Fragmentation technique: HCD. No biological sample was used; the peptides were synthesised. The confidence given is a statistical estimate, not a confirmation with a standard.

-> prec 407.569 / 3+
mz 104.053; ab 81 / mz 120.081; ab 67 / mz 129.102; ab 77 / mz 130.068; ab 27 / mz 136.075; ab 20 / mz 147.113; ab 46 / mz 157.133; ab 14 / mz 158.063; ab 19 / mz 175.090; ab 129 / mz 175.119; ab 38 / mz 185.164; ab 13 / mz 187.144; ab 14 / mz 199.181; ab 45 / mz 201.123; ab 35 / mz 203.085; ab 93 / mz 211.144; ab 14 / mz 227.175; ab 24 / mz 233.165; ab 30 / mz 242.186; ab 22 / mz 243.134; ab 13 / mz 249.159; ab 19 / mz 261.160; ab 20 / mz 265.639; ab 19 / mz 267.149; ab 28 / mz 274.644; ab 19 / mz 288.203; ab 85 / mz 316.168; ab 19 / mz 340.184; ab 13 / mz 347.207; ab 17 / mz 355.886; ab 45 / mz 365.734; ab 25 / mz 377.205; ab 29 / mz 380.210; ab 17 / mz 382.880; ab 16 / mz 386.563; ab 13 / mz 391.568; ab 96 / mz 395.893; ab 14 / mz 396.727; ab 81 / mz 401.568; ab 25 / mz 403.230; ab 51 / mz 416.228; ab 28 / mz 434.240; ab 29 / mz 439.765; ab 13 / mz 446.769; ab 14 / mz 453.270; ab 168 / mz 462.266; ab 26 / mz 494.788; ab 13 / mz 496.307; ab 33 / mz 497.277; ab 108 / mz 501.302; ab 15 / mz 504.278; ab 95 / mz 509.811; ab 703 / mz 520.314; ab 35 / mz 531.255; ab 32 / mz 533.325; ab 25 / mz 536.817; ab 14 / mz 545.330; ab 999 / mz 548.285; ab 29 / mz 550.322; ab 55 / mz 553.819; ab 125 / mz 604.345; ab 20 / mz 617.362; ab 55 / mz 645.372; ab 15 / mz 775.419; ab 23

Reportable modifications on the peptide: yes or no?
No reportable modification.

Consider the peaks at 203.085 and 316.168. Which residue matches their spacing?
The gap comes to 113.083. The residue that fits is leucine or isoleucine (L/I), residue mass 113.084.

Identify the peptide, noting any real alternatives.
MALLLFRSNR (confident, 99%)

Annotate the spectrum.
- 104.053: Imm-M
- 120.081: Imm-F
- 175.090: a2
- 175.119: y1
- 199.181: internal-LL-CO
- 203.085: b2
- 227.175: internal-LL
- 233.165: internal-LF-CO
- 261.160: internal-LF
- 316.168: b3
- 340.184: y5(2+)
- 396.727: y6(2+)
- 401.568: parent-H2O(3+)
- 453.270: y7(2+)
- 501.302: y8-NH3(2+)
- 509.811: y8(2+)
- 536.817: y9-NH3(2+)
- 545.330: y9(2+)
- 775.419: y6-NH3

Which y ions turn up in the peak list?
y1, y5, y6, y7, y8 and y9.

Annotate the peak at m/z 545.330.
m/z 545.330 corresponds to y9(2+), i.e. the last 9 residues (ALLLFRSNR), charge 2+.

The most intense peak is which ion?
That peak, m/z 545.330, is y9(2+): the last 9 residues (ALLLFRSNR), charge 2+.

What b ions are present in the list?
b2 and b3.